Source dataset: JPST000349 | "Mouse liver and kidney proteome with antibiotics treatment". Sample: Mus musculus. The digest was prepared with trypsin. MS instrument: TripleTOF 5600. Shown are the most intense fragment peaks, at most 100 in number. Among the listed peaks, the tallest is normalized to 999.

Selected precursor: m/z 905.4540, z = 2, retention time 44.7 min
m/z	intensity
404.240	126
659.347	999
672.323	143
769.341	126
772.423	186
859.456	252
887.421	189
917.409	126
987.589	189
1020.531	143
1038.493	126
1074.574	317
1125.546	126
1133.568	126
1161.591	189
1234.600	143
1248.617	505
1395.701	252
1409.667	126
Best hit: VDLSFSSSQSLPASQTR
How sure: strong
Modified residues: none | Explained intensity: 67% | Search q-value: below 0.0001 | Observed mass: 1808.893 Da
Assigned peaks: 659.347 y6; 1248.617 b12; 1074.574 y10; 859.456 y8; 1395.701 y13; 1161.591 y11; 772.423 y7; 1038.493 b10; 1133.568 b11-H2O